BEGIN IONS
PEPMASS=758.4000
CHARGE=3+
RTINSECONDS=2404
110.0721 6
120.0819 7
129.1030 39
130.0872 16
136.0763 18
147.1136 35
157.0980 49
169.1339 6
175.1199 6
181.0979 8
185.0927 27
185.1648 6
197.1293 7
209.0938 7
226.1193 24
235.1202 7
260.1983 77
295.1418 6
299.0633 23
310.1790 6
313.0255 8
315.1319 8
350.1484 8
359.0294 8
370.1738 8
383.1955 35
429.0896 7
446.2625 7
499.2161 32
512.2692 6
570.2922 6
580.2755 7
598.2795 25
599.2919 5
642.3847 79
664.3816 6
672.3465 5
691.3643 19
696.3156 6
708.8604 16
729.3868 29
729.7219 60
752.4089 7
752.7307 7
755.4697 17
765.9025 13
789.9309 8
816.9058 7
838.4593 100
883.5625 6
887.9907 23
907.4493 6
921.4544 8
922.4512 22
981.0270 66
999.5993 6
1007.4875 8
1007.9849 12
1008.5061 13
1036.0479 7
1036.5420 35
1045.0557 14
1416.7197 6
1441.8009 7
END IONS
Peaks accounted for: immonium H = 110.07 | y1-H2O = 129.10 | y1-NH3 = 130.09 | y1 = 147.11 | a2 = 157.10 | int VP-CO = 169.13 | b2 = 185.09 | int VP = 197.13 | int PQ = 226.12 | int PH = 235.12 | y2 = 260.20 | b3-H2O = 295.14 | int QGE = 315.13 | int PHD = 350.15 | b4 = 370.17 | int GEVP = 383.20 | y4 = 446.26 | b5 = 499.22 | a6 = 570.29 | b6-H2O = 580.28 | b6 = 598.28 | y6 = 642.38 | y20^3 = 729.39 | y20^3+i = 729.72 | precursor-NH3^3 = 752.73 | y7 = 755.47 | y14^2 = 789.93 | y15^2 = 838.46 | y8 = 883.56 | y16^2 = 887.99 | y18^2 = 981.03 | y19-H2O^2 = 1036.05 | y19-NH3^2 = 1036.54 | y19^2 = 1045.06 | y13 = 1441.80
Leading candidate: SPQGEVPHDSLQDKLPVADIK
Conf.: 0.99
Modified residues: none
Protein's organism: Homo sapiens
Observed mass: 2272.178 Da
Stretches of unproven order: D9-D13, P16-V17, A18-D19

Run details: Derived from Homo sapiens. How were the ions fragmented? By HCD.